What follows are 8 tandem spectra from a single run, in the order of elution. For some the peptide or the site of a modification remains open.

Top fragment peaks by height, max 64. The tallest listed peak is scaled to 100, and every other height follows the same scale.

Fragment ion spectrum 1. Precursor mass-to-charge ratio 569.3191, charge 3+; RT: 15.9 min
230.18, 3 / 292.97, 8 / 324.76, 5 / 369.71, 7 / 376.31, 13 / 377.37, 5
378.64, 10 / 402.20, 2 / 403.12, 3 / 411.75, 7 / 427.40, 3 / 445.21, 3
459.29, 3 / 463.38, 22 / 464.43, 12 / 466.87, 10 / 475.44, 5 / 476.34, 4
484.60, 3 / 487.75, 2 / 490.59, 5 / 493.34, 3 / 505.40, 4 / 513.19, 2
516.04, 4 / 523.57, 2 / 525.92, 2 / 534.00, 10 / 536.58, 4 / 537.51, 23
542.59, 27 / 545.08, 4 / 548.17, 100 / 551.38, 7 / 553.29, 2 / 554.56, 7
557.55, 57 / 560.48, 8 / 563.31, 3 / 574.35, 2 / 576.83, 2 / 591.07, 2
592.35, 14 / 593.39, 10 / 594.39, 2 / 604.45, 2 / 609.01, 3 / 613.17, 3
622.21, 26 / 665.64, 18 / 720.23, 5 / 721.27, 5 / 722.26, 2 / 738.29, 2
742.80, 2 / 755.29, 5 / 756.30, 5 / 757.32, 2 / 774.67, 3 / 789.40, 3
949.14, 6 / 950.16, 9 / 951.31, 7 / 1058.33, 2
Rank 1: [+229.1629]-RM[+15.9949]DVAVGNQNK[+229.1629]
Reliability: 90%
Other contenders: nothing close
Ions assigned:
| m/z | ion |
|---|---|
| 376.31 | y1 |
| 377.37 | y1 M+1 |
| 459.29 | b6++ |
| 487.75 | b7++ |
| 505.40 | a2 |
| 609.01 | b9++ |
| 665.64 | b10++ |
| 789.40 | y5 |

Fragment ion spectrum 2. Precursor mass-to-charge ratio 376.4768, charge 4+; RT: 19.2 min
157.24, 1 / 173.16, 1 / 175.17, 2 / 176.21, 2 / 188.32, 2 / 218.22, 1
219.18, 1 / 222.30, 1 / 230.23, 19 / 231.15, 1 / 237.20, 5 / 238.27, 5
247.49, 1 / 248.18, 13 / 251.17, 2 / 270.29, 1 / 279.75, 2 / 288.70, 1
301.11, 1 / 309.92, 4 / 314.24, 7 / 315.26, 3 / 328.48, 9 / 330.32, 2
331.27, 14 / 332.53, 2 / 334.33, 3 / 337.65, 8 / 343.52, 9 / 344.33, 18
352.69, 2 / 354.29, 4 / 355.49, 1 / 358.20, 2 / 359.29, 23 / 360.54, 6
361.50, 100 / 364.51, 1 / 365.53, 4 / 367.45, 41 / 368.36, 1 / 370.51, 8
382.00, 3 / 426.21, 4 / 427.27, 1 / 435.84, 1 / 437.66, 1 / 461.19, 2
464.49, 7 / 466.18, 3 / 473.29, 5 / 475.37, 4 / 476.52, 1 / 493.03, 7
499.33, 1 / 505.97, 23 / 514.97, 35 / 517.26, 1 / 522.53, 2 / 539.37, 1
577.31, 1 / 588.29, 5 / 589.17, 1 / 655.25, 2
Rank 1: [+229.1629]-DRDAEIVVK[+229.1629]
Reliability: 25%
Other contenders: something unlisted - 75%
Ions assigned:
| m/z | ion |
|---|---|
| 238.27 | y2++ |
| 251.17 | b2++ |
| 344.33 | b4++ or y4++ |
| 359.29 | y1-NH3 |
| 473.29 | a2 |
| 475.37 | y2 |
| 476.52 | y2 M+1 |
| 505.97 | b7-H2O++ |
| 514.97 | b7++ |
| 588.29 | a3 |

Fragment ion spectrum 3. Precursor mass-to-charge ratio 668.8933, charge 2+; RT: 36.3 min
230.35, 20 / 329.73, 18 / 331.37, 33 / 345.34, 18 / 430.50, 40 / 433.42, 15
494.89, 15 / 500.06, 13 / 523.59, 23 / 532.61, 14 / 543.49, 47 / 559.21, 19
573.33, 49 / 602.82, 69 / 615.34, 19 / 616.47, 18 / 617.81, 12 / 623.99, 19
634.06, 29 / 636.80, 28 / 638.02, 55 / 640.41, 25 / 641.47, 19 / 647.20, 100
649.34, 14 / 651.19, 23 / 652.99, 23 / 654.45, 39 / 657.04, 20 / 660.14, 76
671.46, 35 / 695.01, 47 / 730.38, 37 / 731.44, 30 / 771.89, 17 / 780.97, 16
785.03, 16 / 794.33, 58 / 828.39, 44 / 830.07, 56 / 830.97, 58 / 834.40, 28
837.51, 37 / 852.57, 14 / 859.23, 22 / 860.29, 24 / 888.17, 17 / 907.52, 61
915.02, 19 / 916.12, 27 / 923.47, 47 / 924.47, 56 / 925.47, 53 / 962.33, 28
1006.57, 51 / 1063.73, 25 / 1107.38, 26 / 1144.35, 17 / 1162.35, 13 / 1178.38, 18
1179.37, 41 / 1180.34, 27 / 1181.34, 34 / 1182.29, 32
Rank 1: [+229.1629]-TVIQYQTVR
Reliability: 99%
Other contenders: nothing close
Ions assigned:
| m/z | ion |
|---|---|
| 331.37 | b1 |
| 430.50 | b2 |
| 543.49 | b3 |
| 649.34 | y5-NH3 |
| 660.14 | parent-H2O++ |
| 671.46 | b4 |
| 794.33 | y6 |
| 834.40 | b5 |
| 907.52 | y7 |
| 1006.57 | y8 |
| 1063.73 | b7 |

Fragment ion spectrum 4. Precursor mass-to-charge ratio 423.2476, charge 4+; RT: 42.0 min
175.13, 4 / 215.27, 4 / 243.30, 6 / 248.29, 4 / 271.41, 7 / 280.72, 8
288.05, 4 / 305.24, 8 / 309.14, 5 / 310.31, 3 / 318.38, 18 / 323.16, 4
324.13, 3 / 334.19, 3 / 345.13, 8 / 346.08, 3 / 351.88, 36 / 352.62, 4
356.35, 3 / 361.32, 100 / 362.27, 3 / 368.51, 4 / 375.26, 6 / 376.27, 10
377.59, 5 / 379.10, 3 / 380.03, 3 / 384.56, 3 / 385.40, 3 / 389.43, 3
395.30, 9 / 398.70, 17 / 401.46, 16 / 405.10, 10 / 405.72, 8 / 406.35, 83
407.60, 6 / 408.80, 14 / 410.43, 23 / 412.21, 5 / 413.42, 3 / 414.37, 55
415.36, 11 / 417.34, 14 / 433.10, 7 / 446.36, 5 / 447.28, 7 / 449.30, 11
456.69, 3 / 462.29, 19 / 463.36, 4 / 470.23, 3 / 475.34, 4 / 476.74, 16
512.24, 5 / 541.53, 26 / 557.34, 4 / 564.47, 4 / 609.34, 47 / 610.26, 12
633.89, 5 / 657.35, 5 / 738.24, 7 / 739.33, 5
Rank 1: [+229.1629]-DK[+229.1629]HLEFSSLR
Reliability: 99%
Other contenders: nothing close
Ions assigned:
| m/z | ion |
|---|---|
| 175.13 | y1 |
| 345.13 | b1 |
| 351.88 | b2++ |
| 361.32 | b5+++ |
| 375.26 | y3 |
| 410.43 | b6+++ |
| 417.34 | y7-H2O++ |
| 449.30 | y9+++ |
| 462.29 | y4 |
| 463.36 | y4 M+1 |
| 476.74 | b4++ |
| 541.53 | b5++ |
| 609.34 | y5 |
| 610.26 | y5 M+1 |
| 738.24 | y6 |

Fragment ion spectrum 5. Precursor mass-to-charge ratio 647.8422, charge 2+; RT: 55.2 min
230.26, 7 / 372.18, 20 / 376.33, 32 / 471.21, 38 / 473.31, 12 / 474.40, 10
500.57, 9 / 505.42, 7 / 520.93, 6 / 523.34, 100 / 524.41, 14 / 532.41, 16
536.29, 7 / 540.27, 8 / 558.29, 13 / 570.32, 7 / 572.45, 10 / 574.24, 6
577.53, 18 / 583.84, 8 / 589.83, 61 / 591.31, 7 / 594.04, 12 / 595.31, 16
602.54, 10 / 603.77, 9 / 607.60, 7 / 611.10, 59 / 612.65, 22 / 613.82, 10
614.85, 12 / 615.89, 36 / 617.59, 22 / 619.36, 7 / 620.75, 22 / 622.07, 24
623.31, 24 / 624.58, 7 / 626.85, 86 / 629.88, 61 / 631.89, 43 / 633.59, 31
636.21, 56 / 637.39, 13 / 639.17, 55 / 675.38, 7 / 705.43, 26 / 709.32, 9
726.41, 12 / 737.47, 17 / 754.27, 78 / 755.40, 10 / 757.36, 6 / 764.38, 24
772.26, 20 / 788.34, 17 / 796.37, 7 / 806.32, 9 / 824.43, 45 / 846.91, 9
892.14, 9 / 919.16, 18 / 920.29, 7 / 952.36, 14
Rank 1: [+42.0106]-AEEVSTLM[+15.9949]K[+229.1629]
Reliability: 99%
Other contenders: nothing close
Ions assigned:
| m/z | ion |
|---|---|
| 372.18 | b3 |
| 376.33 | y1 |
| 471.21 | b4 |
| 505.42 | y2-H2O |
| 523.34 | y2 |
| 524.41 | y2 M+1 |
| 540.27 | b5-H2O |
| 558.29 | b5 |
| 591.31 | y8++ |
| 619.36 | y3-NH3 |
| 636.21 | y3 |
| 637.39 | y3 M+1 |
| 639.17 | parent-H2O++ |
| 737.47 | y4 |
| 754.27 | b7-H2O |
| 755.40 | b7-H2O M+1 |
| 772.26 | b7 |
| 824.43 | y5 |

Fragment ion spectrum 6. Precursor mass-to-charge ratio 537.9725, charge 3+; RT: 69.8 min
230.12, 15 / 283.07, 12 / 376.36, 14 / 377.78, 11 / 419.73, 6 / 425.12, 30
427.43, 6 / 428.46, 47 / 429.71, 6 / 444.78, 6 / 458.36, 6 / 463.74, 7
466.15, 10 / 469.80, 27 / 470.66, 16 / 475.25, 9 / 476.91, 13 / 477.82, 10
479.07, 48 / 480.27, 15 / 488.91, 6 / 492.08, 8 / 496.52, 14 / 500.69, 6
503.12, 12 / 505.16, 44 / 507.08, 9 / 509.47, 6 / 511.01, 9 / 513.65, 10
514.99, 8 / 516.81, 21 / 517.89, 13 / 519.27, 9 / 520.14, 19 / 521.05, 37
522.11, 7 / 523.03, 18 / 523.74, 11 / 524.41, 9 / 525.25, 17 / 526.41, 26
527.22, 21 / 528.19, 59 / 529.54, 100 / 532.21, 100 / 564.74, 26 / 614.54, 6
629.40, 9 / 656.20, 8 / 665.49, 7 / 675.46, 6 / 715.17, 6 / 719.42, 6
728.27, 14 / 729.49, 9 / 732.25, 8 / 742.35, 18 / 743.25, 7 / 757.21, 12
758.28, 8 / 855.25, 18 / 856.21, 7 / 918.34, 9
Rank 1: [+229.1629]-LDGNLLTQPGQAR
Reliability: 99%
Other contenders: nothing close
Ions assigned:
| m/z | ion |
|---|---|
| 428.46 | b6++ |
| 458.36 | b2 |
| 469.80 | b7-H2O++ |
| 479.07 | b7++ |
| 492.08 | y9++ |
| 528.19 | y5 |
| 532.21 | parent-H2O+++ |
| 629.40 | b4 |
| 656.20 | y6 |
| 719.42 | b12++ |
| 742.35 | b5 |
| 743.25 | b5 M+1 |
| 757.21 | y7 |
| 855.25 | b6 |
| 856.21 | b6 M+1 |

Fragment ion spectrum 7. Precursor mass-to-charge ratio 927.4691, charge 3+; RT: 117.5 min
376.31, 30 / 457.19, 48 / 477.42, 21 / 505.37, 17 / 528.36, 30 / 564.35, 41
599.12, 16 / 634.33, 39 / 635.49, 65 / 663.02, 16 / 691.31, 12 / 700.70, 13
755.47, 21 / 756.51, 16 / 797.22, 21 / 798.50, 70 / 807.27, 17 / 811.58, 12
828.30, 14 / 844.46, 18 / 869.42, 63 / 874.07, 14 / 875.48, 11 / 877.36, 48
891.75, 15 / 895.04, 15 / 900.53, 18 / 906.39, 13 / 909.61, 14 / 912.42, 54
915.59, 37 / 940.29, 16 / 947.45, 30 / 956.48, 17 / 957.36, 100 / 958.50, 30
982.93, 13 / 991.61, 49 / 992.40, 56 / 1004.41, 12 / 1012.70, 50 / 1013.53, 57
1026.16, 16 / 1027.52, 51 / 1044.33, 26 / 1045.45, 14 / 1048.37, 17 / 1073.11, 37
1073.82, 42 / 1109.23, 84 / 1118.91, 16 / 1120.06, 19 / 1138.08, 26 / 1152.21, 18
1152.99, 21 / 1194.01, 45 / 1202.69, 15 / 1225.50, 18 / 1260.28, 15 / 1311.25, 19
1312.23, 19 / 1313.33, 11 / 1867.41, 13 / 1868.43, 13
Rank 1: [+229.1629]-VASM[+15.9949]PLISSTC[+57.0215]DM[+15.9949]VSAAYASTK[+229.1629]
Reliability: 99%
Other contenders: nothing close
Ions assigned:
| m/z | ion |
|---|---|
| 376.31 | y1 |
| 477.42 | y2 |
| 564.35 | y3 |
| 634.33 | b4 |
| 635.49 | y4 |
| 798.50 | y5 |
| 828.30 | b13++ |
| 844.46 | b6 |
| 869.42 | y6 |
| 877.36 | b14++ |
| 912.42 | y15++ |
| 940.29 | y7 |
| 947.45 | b16-H2O++ |
| 956.48 | b16++ |
| 957.36 | b7 |
| 958.50 | b7 M+1 |
| 982.93 | b17-H2O++ |
| 992.40 | b17++ |
| 1027.52 | y8 |
| 1073.82 | b18++ or y18++ |
| 1109.23 | b19++ |
| 1152.99 | b20++ |
| 1194.01 | b21-H2O++ |

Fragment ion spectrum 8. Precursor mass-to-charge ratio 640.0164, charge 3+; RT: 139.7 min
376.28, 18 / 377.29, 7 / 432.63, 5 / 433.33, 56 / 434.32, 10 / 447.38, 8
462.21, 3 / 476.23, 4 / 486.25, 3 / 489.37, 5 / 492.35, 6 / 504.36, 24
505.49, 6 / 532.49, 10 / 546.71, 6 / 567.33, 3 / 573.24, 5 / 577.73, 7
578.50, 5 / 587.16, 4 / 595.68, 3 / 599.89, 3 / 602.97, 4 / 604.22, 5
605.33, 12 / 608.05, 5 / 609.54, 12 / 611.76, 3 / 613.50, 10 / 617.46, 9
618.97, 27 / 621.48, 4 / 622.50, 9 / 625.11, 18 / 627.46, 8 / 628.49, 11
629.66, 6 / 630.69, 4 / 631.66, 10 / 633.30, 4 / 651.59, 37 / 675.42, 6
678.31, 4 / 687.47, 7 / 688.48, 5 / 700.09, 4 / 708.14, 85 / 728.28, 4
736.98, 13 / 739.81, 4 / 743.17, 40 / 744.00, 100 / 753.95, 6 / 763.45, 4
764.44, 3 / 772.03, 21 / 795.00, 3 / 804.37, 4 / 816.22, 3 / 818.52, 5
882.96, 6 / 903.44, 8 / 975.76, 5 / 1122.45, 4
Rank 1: [+229.1629]-YVTGAC[+57.0215]C[+57.0215]LFLAGK[+229.1629]
Reliability: 90%
Other contenders: nothing close
Ions assigned:
| m/z | ion |
|---|---|
| 376.28 | y1 |
| 433.33 | y2 |
| 434.32 | y2 M+1 |
| 492.35 | b2 |
| 504.36 | y3 |
| 505.49 | y3 M+1 |
| 617.46 | y4 |
| 651.59 | b9++ |
| 708.14 | b10++ |
| 743.17 | b11++ |
| 772.03 | b12++ |

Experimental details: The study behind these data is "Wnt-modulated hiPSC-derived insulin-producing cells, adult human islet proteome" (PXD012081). The specimen is from Homo sapiens. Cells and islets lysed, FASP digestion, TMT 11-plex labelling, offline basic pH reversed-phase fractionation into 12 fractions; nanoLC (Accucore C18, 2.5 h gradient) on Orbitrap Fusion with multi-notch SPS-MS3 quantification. Experimental condition: run type: fraction series; material: hiPSC-derived pancreatic endocrine cells and adult pancreatic islets (mixed in TMT pool); extract: basic pH reversed-phase peptide fraction. The digest was prepared with trypsin. The peptide ions were fragmented by CID; the mass spectrometer was Orbitrap Fusion. Fragment tolerance: 0.5 m/z.